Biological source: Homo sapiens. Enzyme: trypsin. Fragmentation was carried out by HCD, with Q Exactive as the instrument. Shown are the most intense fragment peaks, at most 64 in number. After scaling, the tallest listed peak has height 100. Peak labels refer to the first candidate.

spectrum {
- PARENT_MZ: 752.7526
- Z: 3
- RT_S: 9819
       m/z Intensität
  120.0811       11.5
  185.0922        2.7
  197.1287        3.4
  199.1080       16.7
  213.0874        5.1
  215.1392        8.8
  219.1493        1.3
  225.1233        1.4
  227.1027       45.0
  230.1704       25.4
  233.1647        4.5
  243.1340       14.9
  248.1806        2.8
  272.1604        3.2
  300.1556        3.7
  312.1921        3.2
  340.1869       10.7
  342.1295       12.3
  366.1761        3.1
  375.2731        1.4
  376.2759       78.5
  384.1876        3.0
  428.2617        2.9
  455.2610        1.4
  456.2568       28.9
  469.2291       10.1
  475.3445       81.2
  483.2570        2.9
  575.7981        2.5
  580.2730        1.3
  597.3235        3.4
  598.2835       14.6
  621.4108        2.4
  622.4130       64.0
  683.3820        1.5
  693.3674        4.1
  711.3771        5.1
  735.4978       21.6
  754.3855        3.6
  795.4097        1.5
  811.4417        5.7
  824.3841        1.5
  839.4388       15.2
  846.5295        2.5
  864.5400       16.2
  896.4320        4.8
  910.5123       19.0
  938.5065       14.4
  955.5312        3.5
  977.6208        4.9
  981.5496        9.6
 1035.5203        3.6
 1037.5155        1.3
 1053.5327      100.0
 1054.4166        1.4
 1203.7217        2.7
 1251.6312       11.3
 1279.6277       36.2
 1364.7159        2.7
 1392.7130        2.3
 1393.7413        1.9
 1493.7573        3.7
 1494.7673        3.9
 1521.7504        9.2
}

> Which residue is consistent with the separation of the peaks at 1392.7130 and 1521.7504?
The observed gap, 129.0374, agrees with the residue mass of glutamate (E), 129.0426.

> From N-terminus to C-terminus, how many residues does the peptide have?
Length: 18 residues.

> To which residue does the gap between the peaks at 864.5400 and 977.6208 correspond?
Difference 113.0808, in line with leucine or isoleucine (L/I) (residue mass 113.0841).

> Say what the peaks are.
120.0811 (F immonium) | 185.0922 (int DP-CO) | 199.1080 (int PE-CO) | 213.0874 (int DP) | 215.1392 (int EI-CO) | 225.1233 (int EI-H2O) | 227.1027 (int PE) | 230.1704 (tag ion) | 243.1340 (int EI) | 272.1604 (a3) | 300.1556 (b3) | 340.1869 (int PEI) | 342.1295 (int DPE) | 376.2759 (y1) | 384.1876 (int PGTQ) | 428.2617 (a4) | 456.2568 (b4) | 469.2291 (int PEIE) | 475.3445 (y2) | 483.2570 (int PGTQV) | 575.7981 (b11++) | 598.2835 (int PGTQVD) | 622.4130 (y3) | 683.3820 (a7) | 693.3674 (b7-H2O) | 711.3771 (b7) | 735.4978 (y4) | 811.4417 (a8) | 839.4388 (b8) | 846.5295 (y5-H2O) | 864.5400 (y5) | 910.5123 (a9) | 938.5065 (b9) | 977.6208 (y6) | 1035.5203 (b10-H2O) | 1053.5327 (b10) | 1203.7217 (y8) | 1251.6312 (a12) | 1279.6277 (b12) | 1364.7159 (a13) | 1392.7130 (b13) | 1493.7573 (a14) | 1494.7673 (a14 M+1) | 1521.7504 (b14)

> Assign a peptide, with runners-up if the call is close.
[Acetyl]-SGLRPGTQVDPEIELFVK[TMT6plex]
Estimated probability: 98%

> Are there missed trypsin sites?
No.

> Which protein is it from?
Chloride intracellular channel protein 2 (CLIC2, O15247), residues 2 to 19.

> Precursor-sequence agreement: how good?
Referenced to the computed m/z of 752.7528, the error is -0.2 ppm.